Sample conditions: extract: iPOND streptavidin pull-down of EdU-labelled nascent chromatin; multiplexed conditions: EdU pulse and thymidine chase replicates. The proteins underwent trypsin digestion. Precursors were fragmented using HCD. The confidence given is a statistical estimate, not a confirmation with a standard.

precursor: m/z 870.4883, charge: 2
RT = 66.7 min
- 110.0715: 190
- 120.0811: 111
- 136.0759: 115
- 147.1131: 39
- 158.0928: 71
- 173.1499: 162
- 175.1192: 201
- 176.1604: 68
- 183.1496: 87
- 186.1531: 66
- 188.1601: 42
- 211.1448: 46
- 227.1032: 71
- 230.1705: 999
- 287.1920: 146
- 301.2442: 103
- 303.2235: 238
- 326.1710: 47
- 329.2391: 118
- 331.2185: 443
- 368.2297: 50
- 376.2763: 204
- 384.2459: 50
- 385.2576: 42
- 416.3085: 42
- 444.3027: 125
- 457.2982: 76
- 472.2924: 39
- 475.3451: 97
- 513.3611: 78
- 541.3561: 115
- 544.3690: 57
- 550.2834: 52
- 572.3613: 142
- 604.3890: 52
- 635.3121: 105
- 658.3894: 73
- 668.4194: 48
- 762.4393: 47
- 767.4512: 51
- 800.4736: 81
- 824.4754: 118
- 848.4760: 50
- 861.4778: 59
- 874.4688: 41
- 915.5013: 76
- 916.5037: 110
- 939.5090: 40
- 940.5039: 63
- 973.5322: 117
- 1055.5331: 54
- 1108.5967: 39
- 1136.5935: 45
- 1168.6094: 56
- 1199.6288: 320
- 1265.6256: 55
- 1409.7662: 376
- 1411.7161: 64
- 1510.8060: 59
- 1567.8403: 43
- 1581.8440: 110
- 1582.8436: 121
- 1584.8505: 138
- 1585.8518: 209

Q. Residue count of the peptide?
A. Peptide length = 14 residues.

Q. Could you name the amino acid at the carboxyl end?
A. R = arginine.

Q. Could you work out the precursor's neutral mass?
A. The value is 1738.962 Da, the product of (m/z − 1.00728) and 2.

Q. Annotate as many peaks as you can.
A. 175.1192 = y1 | 385.2576 = y3 | 472.2924 = y4 | 658.3894 = y6 | 874.4688 = y8 | 973.5322 = y9 | 1199.6288 = y11 | 1409.7662 = y13 | 331.2185 = b1 | 541.3561 = b3 | 767.4512 = b5 | 158.0928 = y1-NH3 | 368.2297 = y3-NH3 | 303.2235 = a1 | 513.3611 = a3 | 326.1710 = internal-PEV | 230.1705 = whole tag

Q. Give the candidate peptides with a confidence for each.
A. [TMT6plex]-TPIPEVSEVSSPIR
Confidence: 99%

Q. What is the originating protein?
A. Lamin-B receptor (LBR, Q8MLV1), residues 135 to 148.

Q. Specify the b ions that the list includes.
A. b1, b3 and b5.